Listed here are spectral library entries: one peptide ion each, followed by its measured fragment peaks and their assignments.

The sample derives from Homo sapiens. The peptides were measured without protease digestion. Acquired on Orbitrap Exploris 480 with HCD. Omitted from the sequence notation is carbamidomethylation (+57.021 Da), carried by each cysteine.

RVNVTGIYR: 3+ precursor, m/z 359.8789
112.076 : 18
112.087 : 57 immonium R-NH3
112.112 : 10
113.071 : 18
113.107 : 16
114.055 : 18
114.595 : 21
115.086 : 36
116.070 : 21
118.087 : 17
120.081 : 18 b2-NH3 2+
124.076 : 11
127.087 : 12
129.102 : 28
129.114 : 11 a1
131.082 : 17 TG-CO internal
132.066 : 19
136.076 : 186 immonium Y
138.092 : 31
141.102 : 40
143.118 : 122 GI-CO internal
147.102 : 16
152.071 : 15
157.109 : 26 y1-H2O
158.093 : 57 y1-NH3
159.077 : 23 TG internal
169.097 : 24
169.134 : 20
171.113 : 159 GI internal
172.109 : 19
173.129 : 20
175.119 : 234 y1
190.144 : 16
204.124 : 14
206.093 : 65
211.155 : 24
212.637 : 85
221.151 : 18
226.139 : 13 y3 2+
228.184 : 27 a2
243.171 : 10
249.159 : 12
254.155 : 21
255.194 : 18
256.177 : 105 b2
262.669 : 41
263.163 : 16
268.151 : 19
272.160 : 16 TGI internal
273.207 : 26
276.667 : 60 b5-H2O 2+
277.157 : 46 b5-NH3 2+
277.663 : 20
278.148 : 21
281.114 : 12
285.672 : 52 b5 2+
291.179 : 27
296.163 : 14 y5-H2O 2+
303.146 : 11
305.173 : 23 y5 2+
321.156 : 193 y2-NH3
325.197 : 18
332.228 : 14
338.182 : 310 y2
341.723 : 16
342.019 : 26
342.226 : 128 a3
350.733 : 61
352.210 : 13 b3-H2O
353.192 : 42 b3-NH3
353.871 : 39 precursor-H2O 3+
370.220 : 915 b3
387.249 : 11
424.265 : 26
441.294 : 571 a4
451.267 : 132 y3
469.288 : 456 b4
473.249 : 26
488.317 : 15
491.260 : 36 y4-NH3
508.288 : 999 y4
525.315 : 11
526.306 : 18
542.343 : 21 a5
552.327 : 17 b5-H2O
565.306 : 29
570.334 : 24 b5
576.324 : 21
583.333 : 15
591.323 : 25 y5-H2O
592.319 : 28
599.359 : 24 a6
609.336 : 315 y5
619.315 : 19
627.358 : 80 b6
648.381 : 15
Estimated confidence: confident

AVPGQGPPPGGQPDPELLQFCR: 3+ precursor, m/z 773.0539
110.071 : 104
115.087 : 53
118.061 : 36
120.081 : 96 immonium F
127.087 : 47
129.102 : 497
130.051 : 50
136.076 : 290
141.103 : 57
143.118 : 138 a2
147.102 : 49
155.081 : 117
169.099 : 55
171.113 : 101 b2
172.109 : 43
175.120 : 55 y1
185.092 : 119
186.088 : 36
187.072 : 34
199.107 : 166
201.088 : 36
201.125 : 52
212.105 : 44 PGG internal
213.087 : 378
226.120 : 60
226.156 : 37
227.103 : 333
229.130 : 44
241.081 : 42
283.140 : 152 PGQ internal
323.136 : 39
326.183 : 85
335.155 : 61 y2
340.165 : 142 PGQG internal
340.191 : 91
381.700 : 71
382.208 : 34 VPGQ internal
415.187 : 54
420.188 : 48
423.239 : 49
437.215 : 226 PGQGP internal
439.187 : 52
453.269 : 38 PELL internal
459.246 : 65
480.259 : 51
482.213 : 175 y3
500.274 : 48
516.266 : 41
517.249 : 57
522.772 : 36 y8-H2O 2+
531.773 : 519 y8 2+
534.268 : 199 PGQGPP internal
552.259 : 80
589.300 : 36 b7-H2O
591.291 : 97
607.323 : 50 b7
610.278 : 281 y4
611.290 : 65
637.809 : 90 y10 2+
638.326 : 36
642.310 : 35
649.300 : 74
674.401 : 42
688.347 : 68
692.845 : 39 y11-H2O 2+
723.359 : 382 y5
737.354 : 37
745.391 : 81
746.344 : 92
754.430 : 44
755.406 : 242
762.390 : 105
763.416 : 33
803.382 : 44
807.407 : 49 y14 2+
836.445 : 355 y6
855.927 : 70 y15 2+
856.402 : 133
857.419 : 37
858.444 : 37 b10
873.423 : 327
874.446 : 82
889.482 : 55
902.443 : 37
904.953 : 47
915.475 : 62 b11
944.474 : 34
945.473 : 43
965.493 : 135 y7
989.512 : 108
1026.526 : 34
1043.522 : 168 b12
1062.541 : 999 y8
1068.490 : 45
1074.542 : 39
1085.501 : 207
1177.592 : 86
1206.613 : 59
1274.622 : 334 y10
1614.822 : 45
Estimated confidence: confident